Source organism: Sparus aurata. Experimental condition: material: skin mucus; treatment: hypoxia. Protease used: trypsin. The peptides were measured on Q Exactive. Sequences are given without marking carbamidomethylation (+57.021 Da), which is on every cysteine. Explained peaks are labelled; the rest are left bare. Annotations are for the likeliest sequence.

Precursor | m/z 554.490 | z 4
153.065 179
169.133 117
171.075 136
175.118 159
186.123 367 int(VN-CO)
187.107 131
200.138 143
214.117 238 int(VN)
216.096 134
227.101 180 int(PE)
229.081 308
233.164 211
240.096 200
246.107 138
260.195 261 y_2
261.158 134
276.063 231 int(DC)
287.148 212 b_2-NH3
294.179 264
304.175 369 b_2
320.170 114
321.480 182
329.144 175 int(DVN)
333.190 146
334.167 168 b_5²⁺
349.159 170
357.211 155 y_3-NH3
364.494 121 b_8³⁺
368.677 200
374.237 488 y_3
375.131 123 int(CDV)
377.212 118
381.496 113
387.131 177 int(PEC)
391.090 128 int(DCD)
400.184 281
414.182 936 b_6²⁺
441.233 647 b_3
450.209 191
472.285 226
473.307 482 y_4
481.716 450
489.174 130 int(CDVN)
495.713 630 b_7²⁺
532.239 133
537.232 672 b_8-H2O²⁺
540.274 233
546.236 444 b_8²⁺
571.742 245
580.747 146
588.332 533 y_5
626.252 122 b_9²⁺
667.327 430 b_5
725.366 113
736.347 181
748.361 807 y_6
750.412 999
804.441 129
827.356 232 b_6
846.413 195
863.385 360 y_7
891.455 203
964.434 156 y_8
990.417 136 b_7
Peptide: FRHPECYTCTDCDVNLK
Est. probability: 99%
Calculated monoisotopic mass: 2213.9292 Da
Share of listed intensity explained: 59%
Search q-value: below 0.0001
Protein: PDZ and LIM domain 1 (elfin) (PDLIM1, A0A671XU00)
Residues: 271-287
Precursor neutral mass: 2213.931 Da